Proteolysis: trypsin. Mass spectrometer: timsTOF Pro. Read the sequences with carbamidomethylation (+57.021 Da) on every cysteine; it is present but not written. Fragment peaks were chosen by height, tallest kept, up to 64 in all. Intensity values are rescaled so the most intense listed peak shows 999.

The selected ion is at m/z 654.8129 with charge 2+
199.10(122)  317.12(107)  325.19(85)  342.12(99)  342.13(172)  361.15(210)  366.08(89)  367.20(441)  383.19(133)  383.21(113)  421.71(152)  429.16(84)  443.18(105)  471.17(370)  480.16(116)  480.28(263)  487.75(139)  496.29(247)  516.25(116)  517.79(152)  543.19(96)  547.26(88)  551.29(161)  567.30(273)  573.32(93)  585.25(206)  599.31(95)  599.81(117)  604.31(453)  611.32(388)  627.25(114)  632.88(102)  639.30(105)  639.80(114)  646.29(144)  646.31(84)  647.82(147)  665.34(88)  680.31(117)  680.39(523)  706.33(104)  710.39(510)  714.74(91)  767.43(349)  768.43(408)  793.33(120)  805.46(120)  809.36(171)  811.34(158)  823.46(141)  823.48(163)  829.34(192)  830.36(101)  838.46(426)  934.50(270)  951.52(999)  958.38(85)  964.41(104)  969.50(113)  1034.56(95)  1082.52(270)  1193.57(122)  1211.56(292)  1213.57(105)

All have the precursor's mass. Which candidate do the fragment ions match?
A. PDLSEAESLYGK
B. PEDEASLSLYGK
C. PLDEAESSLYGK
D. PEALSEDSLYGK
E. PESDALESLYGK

The answer is B.

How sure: almost certain, 99%
Fragment annotation: 342.13 = b3; 367.20 = y3; 471.17 = b4; 480.28 = y4; 567.30 = y5; 646.31 = parent-NH3²⁺; 680.39 = y6; 767.43 = y7; 811.34 = b8-H2O; 829.34 = b8; 838.46 = y8; 1082.52 = y10; 1193.57 = y11-H2O; 1211.56 = y11